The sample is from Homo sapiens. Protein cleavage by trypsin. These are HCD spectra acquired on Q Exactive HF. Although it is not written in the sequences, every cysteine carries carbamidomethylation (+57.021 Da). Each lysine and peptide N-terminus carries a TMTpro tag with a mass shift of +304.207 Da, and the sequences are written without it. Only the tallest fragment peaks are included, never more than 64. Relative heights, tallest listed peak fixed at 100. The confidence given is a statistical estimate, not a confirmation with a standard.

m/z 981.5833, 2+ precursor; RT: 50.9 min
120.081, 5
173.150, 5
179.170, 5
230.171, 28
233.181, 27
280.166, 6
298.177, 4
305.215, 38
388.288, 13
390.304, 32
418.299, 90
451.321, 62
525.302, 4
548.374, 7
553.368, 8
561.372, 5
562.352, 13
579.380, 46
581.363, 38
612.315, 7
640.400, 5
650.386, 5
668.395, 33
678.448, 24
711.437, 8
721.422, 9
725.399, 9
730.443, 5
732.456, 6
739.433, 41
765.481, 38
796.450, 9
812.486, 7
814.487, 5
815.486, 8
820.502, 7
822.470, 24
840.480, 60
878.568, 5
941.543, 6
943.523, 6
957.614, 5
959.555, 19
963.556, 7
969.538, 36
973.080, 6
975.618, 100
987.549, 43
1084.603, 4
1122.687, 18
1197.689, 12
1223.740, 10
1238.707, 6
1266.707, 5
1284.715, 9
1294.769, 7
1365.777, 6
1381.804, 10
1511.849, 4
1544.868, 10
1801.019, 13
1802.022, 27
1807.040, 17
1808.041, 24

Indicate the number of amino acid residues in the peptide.
12 residues in total.

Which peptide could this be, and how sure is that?
LYSATFPLSVQK, 99%

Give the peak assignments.
975.618 = y6 | 418.299 = b1 | 451.321 = y1 | 840.480 = b5 | 579.380 = y2 | 987.549 = b6 | 739.433 = b4 | 305.215 = intact tag | 581.363 = b2 | 765.481 = y4 | 969.538 = b6-H2O | 668.395 = b3 | 390.304 = a1 | 822.470 = b5-H2O | 678.448 = y3 | 959.555 = a6 | 1122.687 = y7 | 562.352 = y2-NH3 | 1197.689 = b8 | 1381.804 = y10 | 1223.740 = y8 | 1544.868 = y11 | 1284.715 = b9 | 721.422 = b4-H2O | 553.368 = a2 | 711.437 = a4 | 812.486 = a5 | 1294.769 = y9 | 1365.777 = b10-H2O | 280.166 = internal PLS-H2O | 640.400 = a3 | 957.614 = y6-H2O | 120.081 = imm. F | 878.568 = y5 | 561.372 = y2-H2O | 1266.707 = b9-H2O | 650.386 = b3-H2O | 1511.849 = b11 | 1084.603 = b7 | 298.177 = internal PLS | 525.302 = internal PLSVQ

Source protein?
Probable ATP-dependent RNA helicase DDX6 (DDX6, P26196), residues 275 to 286.

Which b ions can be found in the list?
b1, b2, b3, b4, b5, b6, b7, b8, b9 and b11.